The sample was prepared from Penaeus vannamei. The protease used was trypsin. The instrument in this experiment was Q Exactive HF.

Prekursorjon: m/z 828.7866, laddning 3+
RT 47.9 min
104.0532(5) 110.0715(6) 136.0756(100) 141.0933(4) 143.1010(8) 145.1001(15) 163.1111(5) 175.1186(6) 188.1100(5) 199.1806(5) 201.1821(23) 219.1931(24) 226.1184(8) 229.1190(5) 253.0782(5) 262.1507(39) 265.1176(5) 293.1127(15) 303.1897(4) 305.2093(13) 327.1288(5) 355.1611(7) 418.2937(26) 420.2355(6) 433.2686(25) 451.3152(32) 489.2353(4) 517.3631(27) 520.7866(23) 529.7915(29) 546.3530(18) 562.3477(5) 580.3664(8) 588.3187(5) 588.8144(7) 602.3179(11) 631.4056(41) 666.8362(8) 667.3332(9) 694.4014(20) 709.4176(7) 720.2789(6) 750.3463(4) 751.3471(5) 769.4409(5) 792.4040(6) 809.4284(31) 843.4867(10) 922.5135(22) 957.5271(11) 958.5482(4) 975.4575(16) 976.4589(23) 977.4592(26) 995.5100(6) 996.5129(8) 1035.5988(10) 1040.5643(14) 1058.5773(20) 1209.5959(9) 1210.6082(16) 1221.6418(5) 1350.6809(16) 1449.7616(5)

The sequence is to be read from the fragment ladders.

The precursor m/z of 828.7866 at charge 3+ translates to a neutral mass of 2483.338 Da.

Take water plus a proton (19.018) as the start and read the y series from the C-terminus:
y1 451.3152: +432.2974 = K(+304.21)
y3 694.4014: +243.0862 = a gap consistent with D + Q, or E + N, or G + W
y4 809.4284: +115.0270 = D
y5 922.5135: +113.0851 = L/I
y6 1035.5988: +113.0853 = L/I
MH+ - last y ion: 1448.75 = a gap, not read here

b ladder as read from the N-terminus, with a proton (1.007) as the base:
b1 418.2937: +417.2864 = L/I with the terminal +304.21
b2 517.3631: +99.0694 = V
b3 631.4056: +114.0425 = N
b5 843.4867: +212.0811 = a gap consistent with D + P
b6 957.5271: +114.0404 = N
b7 1058.5773: +101.0502 = T
b8 1221.6418: +163.0645 = Y
b9 1350.6809: +129.0391 = E
b10 1449.7616: +99.0807 = V

That gives [+304.2054]-LVN<gap 212.0811>NTYEVLLD<gap 243.0862>K[+304.2054]; these steps do not settle the rest. L = Leu or Ile.

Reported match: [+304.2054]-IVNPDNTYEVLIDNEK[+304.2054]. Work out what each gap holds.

PD weighs 212.080, for the gap of 212.0811.
NE weighs 243.086, for the gap of 243.0862.
Whole peptide: calculated 2483.337 Da, measured 2483.338.

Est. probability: 0.99
Peak annotations: {"136.08": "Imm-Y", "631.41": "b3", "451.32": "y1", "809.43": "y4", "517.36": "b2", "418.29": "b1", "922.51": "y5", "1058.58": "b7", "694.40": "y3", "1350.68": "b9", "293.11": "YE internal", "1040.56": "b7-H2O", "305.21": "whole tag", "957.53": "b6", "1035.60": "y6", "843.49": "b5", "792.40": "y4-NH3", "720.28": "PDNTYE internal", "327.13": "NPD internal", "1449.76": "b10", "265.12": "TY internal", "229.12": "EV internal", "562.35": "y2-H2O", "1221.64": "b8"}